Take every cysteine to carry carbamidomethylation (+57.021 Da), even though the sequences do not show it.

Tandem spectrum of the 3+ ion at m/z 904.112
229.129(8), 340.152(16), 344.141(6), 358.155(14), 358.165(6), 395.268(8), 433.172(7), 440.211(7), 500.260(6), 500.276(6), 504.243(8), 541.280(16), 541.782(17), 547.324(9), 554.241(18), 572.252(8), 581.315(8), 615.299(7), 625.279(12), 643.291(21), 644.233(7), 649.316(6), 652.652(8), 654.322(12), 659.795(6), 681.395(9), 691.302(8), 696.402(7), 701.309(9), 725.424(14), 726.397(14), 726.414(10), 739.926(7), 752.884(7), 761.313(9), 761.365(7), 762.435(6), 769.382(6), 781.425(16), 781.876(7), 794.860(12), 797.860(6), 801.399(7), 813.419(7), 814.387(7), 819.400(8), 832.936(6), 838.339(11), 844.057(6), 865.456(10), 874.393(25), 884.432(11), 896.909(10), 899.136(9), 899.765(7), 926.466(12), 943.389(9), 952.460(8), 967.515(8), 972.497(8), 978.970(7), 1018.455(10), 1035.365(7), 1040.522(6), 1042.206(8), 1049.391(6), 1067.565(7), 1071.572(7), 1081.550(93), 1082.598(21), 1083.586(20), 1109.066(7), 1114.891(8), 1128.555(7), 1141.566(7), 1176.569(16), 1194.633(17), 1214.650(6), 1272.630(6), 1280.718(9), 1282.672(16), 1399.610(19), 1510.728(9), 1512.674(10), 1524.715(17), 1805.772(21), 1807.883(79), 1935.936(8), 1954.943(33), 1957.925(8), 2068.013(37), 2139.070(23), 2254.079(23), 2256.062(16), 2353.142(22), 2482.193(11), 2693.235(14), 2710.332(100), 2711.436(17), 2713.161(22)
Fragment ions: 814.39 (y(6)), 1081.55 (y(9)), 541.28 (y(9)++), 1194.63 (y(10)), 1954.94 (y(17)), 2068.01 (y(18)), 2139.07 (y(19)), 2254.08 (y(20)), 2353.14 (y(21)), 2482.19 (y(22)), 358.17 (b(3)), 572.25 (b(5)), 643.29 (b(6)), 340.15 (b(3)-H2O), 554.24 (b(5)-H2O), 625.28 (b(6)-H2O), 1399.61 (b(13)-H2O), 615.30 (a(6)), 541.78 (y(9)++ iso1)
Proposed peptides:
#1 EVEVDAICDGETVVIPGIMEHIER | fairly confident
Mods: only the fixed ones
Backbone bonds with an ion: 9 of 23
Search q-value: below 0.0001
Protein match: Carbamoyl phosphate synthase large chain (carB, A0A3M7TH00)
Residues: 754-777
Neutral mass: 2709.314 Da

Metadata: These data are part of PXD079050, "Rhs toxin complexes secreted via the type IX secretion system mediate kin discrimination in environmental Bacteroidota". Sample source (organism): Chryseobacterium nematophagum. Recorded for this sample: material: culture supernatant (secreted proteins); time: overnight culture; extract: TCA precipitation. Digest: trypsin. The mass spectrometer used for acquisition was timsTOF HT.